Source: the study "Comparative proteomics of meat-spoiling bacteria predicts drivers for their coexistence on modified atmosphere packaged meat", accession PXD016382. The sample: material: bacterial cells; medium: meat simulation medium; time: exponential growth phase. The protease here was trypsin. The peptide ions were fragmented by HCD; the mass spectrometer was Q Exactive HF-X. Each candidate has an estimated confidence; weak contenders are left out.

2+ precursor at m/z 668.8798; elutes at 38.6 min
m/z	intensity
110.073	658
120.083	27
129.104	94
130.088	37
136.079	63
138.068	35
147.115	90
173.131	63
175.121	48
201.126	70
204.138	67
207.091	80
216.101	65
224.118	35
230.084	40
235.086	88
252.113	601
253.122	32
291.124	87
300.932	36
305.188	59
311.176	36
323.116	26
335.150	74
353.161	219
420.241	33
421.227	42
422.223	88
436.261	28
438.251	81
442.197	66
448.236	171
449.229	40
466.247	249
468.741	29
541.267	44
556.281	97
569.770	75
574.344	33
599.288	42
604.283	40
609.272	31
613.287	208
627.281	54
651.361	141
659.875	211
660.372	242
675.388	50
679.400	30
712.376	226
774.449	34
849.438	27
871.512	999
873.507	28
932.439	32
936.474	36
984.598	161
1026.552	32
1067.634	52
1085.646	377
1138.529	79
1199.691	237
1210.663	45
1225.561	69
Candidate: HNTLPVTSAALGR - very strong
Modified residues: none; Molecular formula: C57H97N19O18; Precursor mass error: +14.3 ppm; Intensity explained: 66%; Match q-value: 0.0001; Taxon: Brochothrix thermosphacta; Measured neutral mass: 1335.745 Da; Order taken from the database: P5-V6, S8-G12
Ion assignments: y1 at 175.12; y6 at 574.34; y7 at 675.39; y9 at 871.51; y9++ at 436.26; y10 at 984.60; y11 at 1085.65; y12 at 1199.69; b2 at 252.11; b3 at 353.16; b4 at 466.25; y11-H2O at 1067.63; b2-NH3 at 235.09; b3-H2O at 335.15; b4-H2O at 448.24; a2 at 224.12; a4 at 438.25; precursor-H2O++ at 659.88; precursor-NH3++ at 660.37; int. VT-CO at 173.13; int. VT at 201.13; int. NT at 216.10; H immonium at 110.07